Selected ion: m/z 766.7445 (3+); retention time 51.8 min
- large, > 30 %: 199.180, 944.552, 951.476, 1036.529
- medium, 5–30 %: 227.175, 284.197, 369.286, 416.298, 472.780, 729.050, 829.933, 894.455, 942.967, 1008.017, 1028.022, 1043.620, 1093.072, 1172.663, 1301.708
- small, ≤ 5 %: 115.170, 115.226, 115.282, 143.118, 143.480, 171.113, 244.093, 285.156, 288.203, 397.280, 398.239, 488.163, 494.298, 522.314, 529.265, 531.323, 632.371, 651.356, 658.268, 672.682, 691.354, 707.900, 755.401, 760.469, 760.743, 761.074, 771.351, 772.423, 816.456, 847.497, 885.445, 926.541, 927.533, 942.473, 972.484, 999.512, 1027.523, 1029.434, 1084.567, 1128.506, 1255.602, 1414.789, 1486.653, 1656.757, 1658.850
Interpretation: ILGLNEDEIEEVPSKTDLRK (99%)
Elemental formula: C99H168N26O36
Theoretical neutral mass: 2297.2115 Da
Intensity explained: 93%
Backbone bonds with an ion: 17 of 19
Measured neutral mass: 2297.212 Da
Residues the ladder does not order: L18-K20
Assignments:
143.118	int(LG-28)
171.113	int(LG)
199.180	a2
227.175	b2
244.093	int(NE)
284.197	b3
285.156	int(GLN)
369.286	a4
397.280	b4
398.239	int(LGLN)
416.298	y3
472.780	y8(2+)
488.163	int(NEDE)
494.298	b5-17
522.314	y9(2+)
529.265	int(PSKTD)
531.323	y4
632.371	y5
651.356	y11(2+)
691.354	y18(3+)
707.900	y12(2+)
729.050	y19(3+)
755.401	b7
760.469	y6
760.743	precursor-18(3+)
761.074	precursor-17(3+)
772.423	y13(2+)
829.933	y14(2+)
847.497	y7
885.445	y15-18(2+)
894.455	y15(2+)
926.541	y8-18
927.533	y8-17
942.473	y16-18(2+)
942.967	y16-17(2+)
944.552	y8
951.476	y16(2+)
999.512	y17-17(2+)
1008.017	y17(2+)
1027.523	y18-18(2+)
1028.022	y18-17(2+)
1036.529	y18(2+)
1043.620	y9
1084.567	y19-17(2+)
1093.072	y19(2+)
1172.663	y10
1255.602	b11
1301.708	y11
1414.789	y12
1658.850	y14

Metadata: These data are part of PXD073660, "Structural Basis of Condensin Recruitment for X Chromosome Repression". Sample: Caenorhabditis elegans. Recorded for this sample: treatment: BS3 cross-linking; dose: 0.5 mM BS3; extract: in-gel trypsin digest of cross-linked bands. The protease used was trypsin. These spectra were measured on Orbitrap Ascend.